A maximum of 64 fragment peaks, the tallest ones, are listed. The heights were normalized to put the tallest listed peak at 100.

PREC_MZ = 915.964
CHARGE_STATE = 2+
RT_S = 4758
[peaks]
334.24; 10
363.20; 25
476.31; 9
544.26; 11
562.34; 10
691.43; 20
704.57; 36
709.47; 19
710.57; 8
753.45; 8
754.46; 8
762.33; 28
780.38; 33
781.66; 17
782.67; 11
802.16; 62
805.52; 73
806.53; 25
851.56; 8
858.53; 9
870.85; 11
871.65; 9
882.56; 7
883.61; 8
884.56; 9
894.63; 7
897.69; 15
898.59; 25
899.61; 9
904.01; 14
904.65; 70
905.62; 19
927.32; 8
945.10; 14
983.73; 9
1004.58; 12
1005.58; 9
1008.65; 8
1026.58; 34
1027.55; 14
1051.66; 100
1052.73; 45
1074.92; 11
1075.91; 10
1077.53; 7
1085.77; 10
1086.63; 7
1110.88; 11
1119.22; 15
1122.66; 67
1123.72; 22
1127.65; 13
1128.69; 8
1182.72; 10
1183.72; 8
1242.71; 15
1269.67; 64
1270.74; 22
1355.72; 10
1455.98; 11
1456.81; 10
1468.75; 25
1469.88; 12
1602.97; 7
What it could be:
- EVFGEFAFVTDLISEK (99%)
Mods: none; Molecular formula: C86H127N17O27; Calculated mass: 1829.9087 Da; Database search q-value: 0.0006; Order not fixed by the main ion series: G4-E5, S14-K16
Assigned peaks:
y_3	363.20
y_4	476.31
b_5-H2O	544.26
b_5	562.34
b_6-H2O	691.43
y_6	704.57
b_6	709.47
b_6 iso1	710.57
b_7-H2O	762.33
b_7	780.38
y_14++	802.16
y_7	805.52
y_7 iso1	806.53
y_15++	851.56
y_8	904.65
y_8 iso1	905.62
b_8	927.32
b_9-H2O	1008.65
b_9	1026.58
b_9 iso1	1027.55
y_9	1051.66
y_9 iso1	1052.73
y_10	1122.66
y_10 iso1	1123.72
b_10	1127.65
b_10 iso1	1128.69
b_11	1242.71
y_11	1269.67
y_11 iso1	1270.74
b_12	1355.72
y_13	1455.98
y_13 iso1	1456.81
b_13	1468.75
b_13 iso1	1469.88
y_14	1602.97

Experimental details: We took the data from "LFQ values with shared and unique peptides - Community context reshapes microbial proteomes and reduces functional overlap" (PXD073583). Cell pellets sonicated, proteins separated by SDS-PAGE with in-gel digestion, or S-Trap plus basic pH reversed-phase fractionation for pairwise pellets; supernatants enriched with StrataClean beads then gel. C18 nanoLC, CID data-dependent MS/MS on LTQ Orbitrap, Velos Pro or Elite. Experimental condition: medium: YCFA medium. Protease for the digest: trypsin. The experiment used CID for fragmentation. Fragment masses are of low resolution, good to about 0.5 m/z.